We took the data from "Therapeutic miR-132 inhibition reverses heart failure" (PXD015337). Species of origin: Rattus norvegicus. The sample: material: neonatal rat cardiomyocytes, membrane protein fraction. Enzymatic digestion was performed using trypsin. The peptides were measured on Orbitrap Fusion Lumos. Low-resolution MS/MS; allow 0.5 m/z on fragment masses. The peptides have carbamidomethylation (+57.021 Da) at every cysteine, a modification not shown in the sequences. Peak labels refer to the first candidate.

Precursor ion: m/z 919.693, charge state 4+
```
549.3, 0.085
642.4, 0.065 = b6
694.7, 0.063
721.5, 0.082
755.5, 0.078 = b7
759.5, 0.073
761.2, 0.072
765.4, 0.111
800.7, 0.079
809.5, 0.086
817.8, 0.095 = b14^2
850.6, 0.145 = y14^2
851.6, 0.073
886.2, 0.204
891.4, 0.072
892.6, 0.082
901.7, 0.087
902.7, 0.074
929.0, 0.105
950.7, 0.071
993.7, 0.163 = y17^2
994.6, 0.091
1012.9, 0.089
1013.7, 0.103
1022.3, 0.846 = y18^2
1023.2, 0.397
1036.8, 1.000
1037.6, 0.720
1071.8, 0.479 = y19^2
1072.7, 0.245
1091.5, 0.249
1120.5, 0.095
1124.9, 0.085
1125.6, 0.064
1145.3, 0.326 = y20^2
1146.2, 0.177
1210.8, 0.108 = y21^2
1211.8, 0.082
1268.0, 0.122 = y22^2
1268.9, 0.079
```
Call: LSKAEILSNWNMFVGSQATNYGEDLTRHHDEL (good, 90%)
Mods: none; Backbone bonds with an ion: 9 of 31; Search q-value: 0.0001; Observed mass: 3674.743 Da